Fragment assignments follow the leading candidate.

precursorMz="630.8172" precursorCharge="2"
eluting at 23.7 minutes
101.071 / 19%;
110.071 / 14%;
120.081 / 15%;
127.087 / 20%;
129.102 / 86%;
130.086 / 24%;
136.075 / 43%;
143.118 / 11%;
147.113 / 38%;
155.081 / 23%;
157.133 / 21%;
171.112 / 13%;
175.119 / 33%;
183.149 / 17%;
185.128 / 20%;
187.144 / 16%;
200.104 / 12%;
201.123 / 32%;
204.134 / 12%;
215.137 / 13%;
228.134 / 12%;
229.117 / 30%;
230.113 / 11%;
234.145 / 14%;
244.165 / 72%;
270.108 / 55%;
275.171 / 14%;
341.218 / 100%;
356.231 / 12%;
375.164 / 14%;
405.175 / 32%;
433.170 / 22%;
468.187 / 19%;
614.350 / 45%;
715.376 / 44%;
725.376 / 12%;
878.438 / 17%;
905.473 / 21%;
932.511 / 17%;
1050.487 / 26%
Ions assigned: 147.113 = y1 +K; 244.165 = y2 +P; 341.218 = y3 +P; 715.376 = y6 +PYN; 878.438 = y7 +Y; 1050.487 = y9 +GD; 129.102 = y1-H2O; 130.086 = y1-NH3; 183.149 = a2; 270.108 = internal PGD; 375.164 = internal PYN; 433.170 = internal PGDY; 136.075 = Imm-Y
Candidates:
* IPGDYPYNPPK (0.99)
Mods: none
Precursor mass error: +1.0 ppm
Matched intensity: 52%
Bonds covered: 6 of 10
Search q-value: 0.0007
From protein: UBC core domain-containing protein (PCOR1329_LOCUS36067, A0ABN9T745)
Observed mass: 1259.620 Da

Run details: The sample was taken from Prorocentrum donghaiense. The digestion used trypsin. These are HCD spectra acquired on Q Exactive HF.